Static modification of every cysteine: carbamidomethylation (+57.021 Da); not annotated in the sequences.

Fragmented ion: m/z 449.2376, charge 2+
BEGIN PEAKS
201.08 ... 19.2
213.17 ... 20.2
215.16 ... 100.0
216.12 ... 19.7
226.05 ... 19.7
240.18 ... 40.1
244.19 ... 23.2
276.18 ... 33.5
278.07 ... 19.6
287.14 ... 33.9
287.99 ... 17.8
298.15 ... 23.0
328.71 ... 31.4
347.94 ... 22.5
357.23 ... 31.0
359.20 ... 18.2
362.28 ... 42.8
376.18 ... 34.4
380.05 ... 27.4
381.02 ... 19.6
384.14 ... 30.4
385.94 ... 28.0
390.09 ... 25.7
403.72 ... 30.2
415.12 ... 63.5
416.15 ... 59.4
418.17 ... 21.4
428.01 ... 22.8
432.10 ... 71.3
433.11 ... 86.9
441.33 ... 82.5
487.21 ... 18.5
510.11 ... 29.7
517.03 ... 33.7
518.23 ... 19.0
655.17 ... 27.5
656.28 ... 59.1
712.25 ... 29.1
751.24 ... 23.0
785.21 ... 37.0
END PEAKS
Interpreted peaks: y2 +EK (276.18), y5 +HEI (655.17), b3 +IEH (380.05), b6 +EIE (751.24), b6++ (376.18), a2 (215.16)
Proposed sequence: IEHEIEK
Certainty: 90%
PTMs: none | Chemical formula: C39H64N10O14 | Mass error: +0.3 ppm | Matched intensity: 18% | Backbone bonds with an ion: 4 of 6 | Residues the ladder does not order: I1-E2, E4-I5

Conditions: The sample comes from Bacillus subtilis subsp. subtilis NCIB 3610 = ATCC 6051 = DSM 10. Sample details: strain: NCIB 3610; material: pellicle biofilm cells; time: 32 h. Proteins were subjected to digestion with trypsin. Fragmentation used: HCD. Fragment masses are of low resolution, good to about 0.5 m/z.